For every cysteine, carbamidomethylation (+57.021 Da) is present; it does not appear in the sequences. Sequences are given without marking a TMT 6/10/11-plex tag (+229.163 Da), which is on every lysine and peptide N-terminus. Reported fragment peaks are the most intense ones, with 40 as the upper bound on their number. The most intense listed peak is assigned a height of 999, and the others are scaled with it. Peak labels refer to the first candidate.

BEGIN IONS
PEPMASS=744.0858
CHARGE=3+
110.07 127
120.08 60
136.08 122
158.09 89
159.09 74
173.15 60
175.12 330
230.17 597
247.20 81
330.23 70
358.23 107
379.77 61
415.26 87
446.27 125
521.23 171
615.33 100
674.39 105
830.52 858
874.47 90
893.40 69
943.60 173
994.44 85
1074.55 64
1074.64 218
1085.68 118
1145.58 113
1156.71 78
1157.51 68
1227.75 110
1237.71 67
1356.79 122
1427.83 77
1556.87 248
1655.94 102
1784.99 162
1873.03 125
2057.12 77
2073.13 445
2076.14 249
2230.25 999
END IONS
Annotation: 175.12 [y1 +R]; 446.27 [y4 +LSA]; 674.39 [y6 +VE]; 874.47 [y8 +AE]; 1074.55 [y10 +AE]; 1145.58 [y11 +A]; 1873.03 [y16]; 358.23 [b1 +Q]; 615.33 [b4 +GAE]; 1085.68 [b6 +LK]; 1156.71 [b7 +A]; 1227.75 [b8 +A]; 1356.79 [b9 +E]; 1427.83 [b10 +A]; 1556.87 [b11 +E]; 1655.94 [b12 +V]; 1784.99 [b13 +E]; 158.09 [y1-NH3]; 330.23 [a1]; 2230.25 [p]; 230.17 [intact tag]
Suggested sequence: QGAELKAAEAEVELSAR (99%)
Formula: C90[13C]8H166N24[15N]2O32
Share of listed intensity explained: 55%
Bond coverage: 11 of 16
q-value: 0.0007
Taxon: Homo sapiens
Precursor neutral mass: 2229.236 Da

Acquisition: The origin of the sample is Homo sapiens. Sample details: strain: iPSC line with NKX2-1 GFP and SFTPC tdTomato reporters; material: iPSC-derived alveolar epithelial type 2 cells; genotype: doxycycline-inducible KRAS G12D in AAVS1; extract: whole proteome; tmt mix: doxycycline vs vehicle. Protein cleavage by trypsin. The mass spectrometer used for acquisition was Q Exactive HF-X. Processing: isotope clusters collapsed and converted to charge 1; other peaks left as measured.